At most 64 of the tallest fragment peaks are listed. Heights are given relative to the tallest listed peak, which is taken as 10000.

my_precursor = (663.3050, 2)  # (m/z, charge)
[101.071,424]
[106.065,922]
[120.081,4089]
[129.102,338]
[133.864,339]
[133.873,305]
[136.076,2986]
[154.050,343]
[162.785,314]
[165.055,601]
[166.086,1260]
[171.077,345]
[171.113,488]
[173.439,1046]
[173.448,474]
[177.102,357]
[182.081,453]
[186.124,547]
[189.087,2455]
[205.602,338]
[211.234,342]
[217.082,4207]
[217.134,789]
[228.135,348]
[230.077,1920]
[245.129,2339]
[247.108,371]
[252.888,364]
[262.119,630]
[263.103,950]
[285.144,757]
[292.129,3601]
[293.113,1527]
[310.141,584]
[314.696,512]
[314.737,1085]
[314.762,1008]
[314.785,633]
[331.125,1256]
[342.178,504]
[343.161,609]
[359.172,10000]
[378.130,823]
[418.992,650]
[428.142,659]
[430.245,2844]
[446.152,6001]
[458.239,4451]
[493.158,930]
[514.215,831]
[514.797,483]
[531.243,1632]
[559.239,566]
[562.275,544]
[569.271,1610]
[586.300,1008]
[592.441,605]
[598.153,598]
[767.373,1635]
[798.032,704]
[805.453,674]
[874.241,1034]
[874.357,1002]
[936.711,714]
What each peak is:
182.081: y1
310.141: y2
767.373: y6
217.082: b2
331.125: b3
446.152: b4
559.239: b5
292.129: y2-H2O
293.113: y2-NH3
428.142: b4-H2O
189.087: a2
531.243: a5
342.178: internal-NVQ
343.161: internal-NDI
359.172: internal-PFN
458.239: internal-PFNV
586.300: internal-PFNVQ
101.071: immonium Q
120.081: immonium F
136.076: immonium Y
Call: SENDIPFNVQY, firm
PTMs: none; Calculated monoisotopic mass: 1324.5935 Da; Matched intensity: 59%; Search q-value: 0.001; Protein: Nipped-B-like protein (NIPBL, Q6KC79); Residues: 386-396; Organism: Homo sapiens; Neutral mass: 1324.595 Da; Residues the ladder does not order: S1-E2, P6-V9

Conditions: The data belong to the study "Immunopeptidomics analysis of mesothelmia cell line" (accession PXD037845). Sample species: Homo sapiens. Cryomilled cells lysed in IGEPAL buffer; HLA-I complexes captured with W6/32 antibody, eluted with 10% acetic acid, RP-HPLC fractionated into 48 fractions concatenated to 10; nanoLC C18 Orbitrap Fusion DDA, HCD, no enzyme. There was no protease digestion in this experiment. Tandem mass spectra were obtained on Orbitrap Fusion.